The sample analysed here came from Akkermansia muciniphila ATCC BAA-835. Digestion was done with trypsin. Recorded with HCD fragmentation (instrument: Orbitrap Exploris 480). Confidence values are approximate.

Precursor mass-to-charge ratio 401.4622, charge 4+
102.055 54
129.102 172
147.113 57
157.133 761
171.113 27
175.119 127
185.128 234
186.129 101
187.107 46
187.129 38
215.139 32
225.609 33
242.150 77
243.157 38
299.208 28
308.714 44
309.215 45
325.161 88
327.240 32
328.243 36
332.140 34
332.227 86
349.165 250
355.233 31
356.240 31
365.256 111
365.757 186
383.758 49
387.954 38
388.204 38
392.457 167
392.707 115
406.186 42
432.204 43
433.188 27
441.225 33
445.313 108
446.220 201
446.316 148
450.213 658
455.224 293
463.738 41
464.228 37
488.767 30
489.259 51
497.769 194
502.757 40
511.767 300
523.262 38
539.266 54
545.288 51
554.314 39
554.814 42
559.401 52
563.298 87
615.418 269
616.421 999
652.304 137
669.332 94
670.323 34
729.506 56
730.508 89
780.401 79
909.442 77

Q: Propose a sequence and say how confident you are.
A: EGRPTEKEILTC[+71.0371]R (0.90)

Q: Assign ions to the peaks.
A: 450.213 (y3), 511.767 (b9-18^2), 455.224 (b8-18^2), 349.165 (y2), 652.304 (b6-18), 175.119 (y1), 325.161 (b3-18), 563.298 (y4), 780.401 (b7-18), 909.442 (b8-18), 102.055 (a1), 545.288 (y4-18), 432.204 (y3-18), 523.262 (b5-18), 464.228 (b8^2), 670.323 (b6), 332.140 (y2-17), 225.609 (y3^2), 433.188 (y3-17)

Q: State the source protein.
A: Polyribonucleotide nucleotidyltransferase (pnp, B2UNA9), residues 80 to 92.

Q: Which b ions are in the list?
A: b6 and b8.

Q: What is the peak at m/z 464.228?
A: m/z 464.228 = b8^2; the first 8 residues (EGRPTEKE), charge 2+.

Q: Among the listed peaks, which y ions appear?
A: y1, y2, y3 and y4.